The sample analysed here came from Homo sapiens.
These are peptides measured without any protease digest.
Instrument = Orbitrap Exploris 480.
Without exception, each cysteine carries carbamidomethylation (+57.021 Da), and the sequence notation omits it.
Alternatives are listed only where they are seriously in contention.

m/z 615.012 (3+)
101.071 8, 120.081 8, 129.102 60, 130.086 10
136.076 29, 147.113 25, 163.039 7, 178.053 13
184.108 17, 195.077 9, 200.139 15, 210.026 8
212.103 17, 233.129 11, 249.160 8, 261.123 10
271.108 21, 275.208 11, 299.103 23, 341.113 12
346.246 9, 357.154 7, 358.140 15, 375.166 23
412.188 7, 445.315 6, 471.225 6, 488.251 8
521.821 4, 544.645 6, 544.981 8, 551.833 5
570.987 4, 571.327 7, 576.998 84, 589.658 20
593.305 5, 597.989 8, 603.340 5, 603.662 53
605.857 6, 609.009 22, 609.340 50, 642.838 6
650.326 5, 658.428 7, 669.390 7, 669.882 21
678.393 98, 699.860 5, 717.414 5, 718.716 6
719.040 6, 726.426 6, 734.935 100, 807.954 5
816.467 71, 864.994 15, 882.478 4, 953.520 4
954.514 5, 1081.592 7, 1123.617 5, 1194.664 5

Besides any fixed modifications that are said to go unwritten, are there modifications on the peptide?
No, none to report.

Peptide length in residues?
16 residues in total.

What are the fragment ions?
147.113 (y1 +K) | 275.208 (y2 +K) | 346.246 (y3 +A) | 445.315 (y4 +V) | 658.428 (y6 +NV) | 521.821 (y9(2+) +RLD) | 678.393 (y12(2+) +QGQ) | 734.935 (y13(2+) +L) | 816.467 (y14(2+) +Y) | 544.645 (y14(3+)) | 864.994 (y15(2+) +P) | 576.998 (y15(3+)) | 212.103 (b2 +NP) | 375.166 (b3 +Y) | 488.251 (b4 +L) | 593.305 (b10(2+)) | 650.326 (b11(2+) +N) | 699.860 (b12(2+) +V) | 129.102 (y1-18) | 130.086 (y1-17) | 669.390 (y12-18(2+)) | 669.882 (y12-17(2+)) | 726.426 (y13-17(2+)) | 807.954 (y14-17(2+)) | 195.077 (b2-17) | 357.154 (b3-18) | 358.140 (b3-17) | 471.225 (b4-17) | 184.108 (a2) | 609.009 (prec-18(3+)) | 609.340 (prec-17(3+)) | 200.139 (internal AK) | 233.129 (internal PY-28) | 261.123 (internal PY) | 101.071 (immonium Q) | 136.076 (immonium Y) | 544.981 (y14(3+) M+1)

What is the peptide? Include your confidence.
1. NPYLQGQRLDNVVAKK, secure